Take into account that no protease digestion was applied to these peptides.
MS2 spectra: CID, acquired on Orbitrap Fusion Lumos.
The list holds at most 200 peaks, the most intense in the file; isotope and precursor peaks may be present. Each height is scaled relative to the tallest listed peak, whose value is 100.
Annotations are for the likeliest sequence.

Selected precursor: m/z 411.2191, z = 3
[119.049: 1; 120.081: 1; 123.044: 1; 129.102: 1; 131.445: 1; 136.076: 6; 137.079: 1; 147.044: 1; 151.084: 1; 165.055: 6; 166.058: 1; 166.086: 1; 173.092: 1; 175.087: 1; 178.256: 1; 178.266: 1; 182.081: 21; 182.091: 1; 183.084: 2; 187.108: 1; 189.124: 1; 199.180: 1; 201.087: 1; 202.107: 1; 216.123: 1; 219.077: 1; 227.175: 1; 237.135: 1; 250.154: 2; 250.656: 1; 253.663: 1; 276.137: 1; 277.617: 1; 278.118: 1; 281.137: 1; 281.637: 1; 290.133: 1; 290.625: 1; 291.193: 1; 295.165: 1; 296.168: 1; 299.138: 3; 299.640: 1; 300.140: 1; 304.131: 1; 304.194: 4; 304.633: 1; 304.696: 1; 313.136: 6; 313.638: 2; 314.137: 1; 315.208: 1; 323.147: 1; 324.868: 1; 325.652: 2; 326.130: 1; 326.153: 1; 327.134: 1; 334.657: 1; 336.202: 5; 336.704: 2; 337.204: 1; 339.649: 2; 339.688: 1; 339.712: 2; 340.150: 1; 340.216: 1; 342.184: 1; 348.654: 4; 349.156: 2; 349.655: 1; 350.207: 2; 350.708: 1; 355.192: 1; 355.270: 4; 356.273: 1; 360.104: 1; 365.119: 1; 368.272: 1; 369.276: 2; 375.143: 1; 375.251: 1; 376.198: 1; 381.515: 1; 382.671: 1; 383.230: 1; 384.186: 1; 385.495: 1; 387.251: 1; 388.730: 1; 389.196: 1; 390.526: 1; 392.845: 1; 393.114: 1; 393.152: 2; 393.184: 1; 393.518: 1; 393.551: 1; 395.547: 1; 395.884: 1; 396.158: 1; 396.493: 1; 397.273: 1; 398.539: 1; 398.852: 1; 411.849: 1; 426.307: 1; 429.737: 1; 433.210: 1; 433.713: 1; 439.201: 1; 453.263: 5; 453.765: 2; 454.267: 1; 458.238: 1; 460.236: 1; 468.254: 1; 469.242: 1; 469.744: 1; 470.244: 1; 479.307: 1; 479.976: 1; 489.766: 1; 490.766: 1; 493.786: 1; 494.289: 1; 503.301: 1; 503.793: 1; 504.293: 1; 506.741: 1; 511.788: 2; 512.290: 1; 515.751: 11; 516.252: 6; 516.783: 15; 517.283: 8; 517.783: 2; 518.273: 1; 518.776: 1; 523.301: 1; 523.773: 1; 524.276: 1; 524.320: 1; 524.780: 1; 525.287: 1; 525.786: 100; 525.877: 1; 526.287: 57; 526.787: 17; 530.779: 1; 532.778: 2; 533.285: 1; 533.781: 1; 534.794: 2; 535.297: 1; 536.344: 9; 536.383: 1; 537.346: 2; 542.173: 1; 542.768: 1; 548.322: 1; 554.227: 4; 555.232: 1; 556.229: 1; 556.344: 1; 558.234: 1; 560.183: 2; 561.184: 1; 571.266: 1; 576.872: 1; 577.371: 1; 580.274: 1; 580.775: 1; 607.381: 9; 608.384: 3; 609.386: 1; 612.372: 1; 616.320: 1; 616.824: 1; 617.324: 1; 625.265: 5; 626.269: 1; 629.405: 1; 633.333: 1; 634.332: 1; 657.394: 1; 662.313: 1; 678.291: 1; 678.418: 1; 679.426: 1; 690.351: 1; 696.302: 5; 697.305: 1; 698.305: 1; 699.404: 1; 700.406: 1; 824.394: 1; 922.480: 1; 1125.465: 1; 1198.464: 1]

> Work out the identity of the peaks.
- y1, 182.081
- y2, 295.165
- y4, 536.344
- y5, 607.381
- y5(2+), 304.194
- y6, 678.418
- y6(2+), 339.712
- b2, 276.137
- b3, 439.201
- b4, 554.227
- b4(2+), 277.617
- b5, 625.265
- b5(2+), 313.136
- b6, 696.302
- b6(2+), 348.654
- b7, 824.394
- b8(2+), 469.242
- b9(2+), 525.786
- b5-18(2+), 304.131
- b6-18, 678.291
- b6-18(2+), 339.649
- b8-18(2+), 460.236
- b9-18(2+), 516.783
- p(2+), 616.320
- LL-28 internal, 199.180
- LL internal, 227.175
- KLL internal, 355.270
- AKLL internal, 426.307
- Y immonium, 136.076
- Y immonium isotope, 137.079
- y1 isotope, 183.084
- b4(2+) isotope, 278.118
- y2 isotope, 296.168
- b5-18(2+) isotope, 304.633
- y5(2+) isotope, 304.696
- b5(2+) isotope, 313.638
- b5(2+) 2nd isotope, 314.137
- b6-18(2+) isotope, 340.150
- y6(2+) isotope, 340.216
- b6(2+) isotope, 349.156
- b6(2+) 2nd isotope, 349.655
- KLL internal isotope, 356.273
- b8(2+) isotope, 469.744
- b8(2+) 2nd isotope, 470.244
- b9-18(2+) isotope, 517.283
- b9-18(2+) 2nd isotope, 517.783
- b9(2+) isotope, 526.287
- b9(2+) 2nd isotope, 526.787
- y4 isotope, 537.346
- b4 isotope, 555.232
- y5 isotope, 608.384
- y5 2nd isotope, 609.386
- p(2+) isotope, 616.824
- p(2+) 2nd isotope, 617.324
- b5 isotope, 626.269
- y6 isotope, 679.426
- b6 isotope, 697.305
- b6 2nd isotope, 698.305

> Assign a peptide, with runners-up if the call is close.
* KM(+15.99)YDAAKLLY | 99%

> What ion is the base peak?
mz=525.786; ion=b9(2+); description=the first 9 residues (KMYDAAKLL), charge 2+

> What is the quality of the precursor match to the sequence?
Theoretical m/z 411.2179; mass error +2.9 ppm.

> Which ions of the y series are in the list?
y1, y2, y4, y5 and y6.

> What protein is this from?
Clathrin heavy chain 1 (CLTC, Q00610), residues 1209 to 1218.